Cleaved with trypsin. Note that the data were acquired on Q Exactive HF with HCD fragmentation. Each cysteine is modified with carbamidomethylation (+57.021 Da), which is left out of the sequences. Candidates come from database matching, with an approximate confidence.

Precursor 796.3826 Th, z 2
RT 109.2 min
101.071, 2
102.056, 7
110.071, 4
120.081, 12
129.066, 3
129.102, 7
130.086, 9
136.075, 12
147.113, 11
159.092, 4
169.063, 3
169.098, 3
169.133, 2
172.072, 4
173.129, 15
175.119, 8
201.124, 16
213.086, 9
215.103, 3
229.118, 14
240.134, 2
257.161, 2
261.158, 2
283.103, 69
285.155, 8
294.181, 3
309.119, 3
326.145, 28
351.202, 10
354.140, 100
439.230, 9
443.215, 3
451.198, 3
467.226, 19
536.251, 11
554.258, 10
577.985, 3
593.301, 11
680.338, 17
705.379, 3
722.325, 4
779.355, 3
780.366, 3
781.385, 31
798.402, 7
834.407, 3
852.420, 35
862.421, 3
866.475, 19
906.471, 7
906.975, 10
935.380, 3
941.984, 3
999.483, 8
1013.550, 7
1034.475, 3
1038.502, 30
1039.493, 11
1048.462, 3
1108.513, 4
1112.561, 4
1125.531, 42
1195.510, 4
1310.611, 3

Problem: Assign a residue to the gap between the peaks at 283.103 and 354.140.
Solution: It works out to 71.037, which fits alanine (A) (residue mass 71.037).

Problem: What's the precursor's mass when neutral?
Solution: The neutral mass is 1590.751 Da, from (m/z − 1.00728) × 2.

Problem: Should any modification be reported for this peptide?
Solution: Yes, namely cyclisation to pyroglutamate on the N-terminus.

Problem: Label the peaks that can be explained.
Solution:
y1 147.113
y2 294.181
y3 351.202
y6 593.301
y7 680.338
y8 781.385
y9 852.420
y10 1038.502
y11 1125.531
b2 169.063
b3 283.103
b4 354.140
b5 467.226
b6 554.258
y1-H2O 129.102
y1-NH3 130.086
y9-H2O 834.407
y11-NH3 1108.513
b6-H2O 536.251
b7-H2O 722.325
a4 326.145
a5 439.230
int(GN) 172.072
int(LS-CO) 173.129
int(LS) 201.124
imm. Q 101.071
imm. F 120.081
imm. W 159.092

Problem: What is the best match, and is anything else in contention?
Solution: [Gln->pyro-Glu]-QGNALSWATSGGQGFK (0.99)

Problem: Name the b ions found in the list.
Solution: b2, b3, b4, b5 and b6.